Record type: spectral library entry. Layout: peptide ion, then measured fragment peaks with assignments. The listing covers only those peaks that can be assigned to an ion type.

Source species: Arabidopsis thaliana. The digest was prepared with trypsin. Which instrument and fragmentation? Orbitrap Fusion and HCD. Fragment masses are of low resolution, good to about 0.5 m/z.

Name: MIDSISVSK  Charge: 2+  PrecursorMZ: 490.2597
216.12;3.5 y2-18 | 217.18;100.0 a2 |
234.08;16.1 y2 | 245.12;11.0 b2 |
333.33;7.6 y3 | 360.15;3.3 b3 |
403.25;6.9 y4-17 | 404.26;2.0 y4-17 M+1 |
420.44;21.3 y4 | 429.31;4.0 b4-18 |
533.29;5.7 y5 | 620.42;12.2 y6 |
735.37;77.0 y7 | 736.28;31.3 y7 M+1 |
848.47;32.3 y8 | 849.40;14.3 y8 M+1
Certainty: almost certain, 99%

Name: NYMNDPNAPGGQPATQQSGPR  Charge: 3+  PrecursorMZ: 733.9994
250.13;18.1 a2 | 278.08;7.7 b2 |
312.21;6.8 y3-17 | 329.24;4.0 y3 |
398.23;4.9 y4-18 | 409.08;6.8 b3 |
416.30;6.7 y4 | 471.23;20.4 y9(2+) |
544.28;12.4 y5 | 545.30;4.1 y5 M+1 |
638.28;4.1 b5 | 640.83;20.2 y13(2+) |
672.29;8.5 y6 | 673.25;3.3 y6 M+1 |
676.38;4.4 y14(2+) | 781.86;4.1 y16(2+) |
844.49;13.1 y8 | 849.29;5.0 b7 |
903.33;16.8 b8-17 | 904.31;7.8 b8-17 M+1 |
920.39;17.3 b8 | 921.40;9.8 b8 M+1 |
941.49;100.0 y9 | 942.49;57.6 y9 M+1 |
1183.52;3.2 y12 | 1280.56;3.8 y13
Certainty: almost certain, 99%

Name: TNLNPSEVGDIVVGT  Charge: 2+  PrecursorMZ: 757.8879
216.14;100.0 b2 | 258.14;88.6 y3-18 |
276.21;22.3 y3 | 329.17;38.4 b3 |
357.23;20.2 y4-18 | 375.16;21.9 y4 |
426.27;19.5 b4-17 | 443.30;60.6 b4 |
444.23;13.7 b4 M+1 | 488.35;17.1 y5 |
512.27;15.1 a5 | 540.29;14.7 b5 |
642.39;17.3 y7-18 | 738.40;13.8 b7-18 |
739.28;17.9 b7-17 | 838.33;23.0 b8-17 |
855.40;42.0 b8 | 1010.46;18.9 b10-17 |
1027.48;93.3 b10 | 1028.49;55.2 b10 M+1 |
1054.57;14.9 y11-18 | 1123.51;27.9 b11-17 |
1140.50;61.7 b11 | 1141.58;43.0 b11 M+1 |
1222.54;16.7 b12-17 | 1239.57;14.9 b12
Certainty: almost certain, 99%

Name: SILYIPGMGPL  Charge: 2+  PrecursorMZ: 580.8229
201.07;27.8 b2 | 229.22;44.4 y2 |
286.11;28.0 y3 or a3 | 296.22;11.9 b3-18 |
314.19;62.0 b3 | 399.26;4.8 y4-18 |
449.18;6.4 a4 | 459.21;19.1 b4-18 |
460.17;6.2 b4-18 M+1 | 474.23;8.7 y5 |
477.31;12.7 b4 | 562.32;5.1 a5 |
571.34;100.0 y6 | 684.35;10.5 y7 |
932.45;4.8 b9
Certainty: almost certain, 99%

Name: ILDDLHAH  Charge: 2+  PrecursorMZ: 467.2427
209.12;24.0 b2-18 or y2-18 | 227.10;65.0 y2 |
364.30;27.3 y3 | 410.86;15.7 y7(2+) |
477.16;29.7 y4 | 478.12;8.5 y4 M+1 |
552.20;55.7 b5-18 | 592.33;19.3 y5 |
593.25;9.8 y5 M+1 | 689.28;15.5 y6-18 or b6-18 |
707.33;100.0 y6 | 708.30;38.3 y6 M+1 |
802.42;10.1 y7-18 | 820.40;55.9 y7 |
821.36;30.4 y7 M+1
Certainty: almost certain, 99%

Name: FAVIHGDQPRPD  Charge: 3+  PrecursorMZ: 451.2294
219.09;11.7 b2 | 231.05;7.6 y2 |
387.21;4.8 y3 | 461.44;100.0 y8(2+) |
484.29;17.4 y4 | 485.26;5.4 y4 M+1 |
517.73;9.6 y9(2+) | 567.48;7.9 y10(2+) |
595.26;10.8 y5-17 | 602.87;21.2 y11(2+) |
612.36;17.4 y5 | 613.43;4.8 y5 M+1 |
727.34;6.2 y6 | 728.30;3.5 y6 M+1 |
784.43;60.3 y7 | 785.48;26.7 y7 M+1 |
921.50;26.6 y8 | 922.39;13.5 y8 M+1 |
1034.49;3.7 y9
Certainty: almost certain, 99%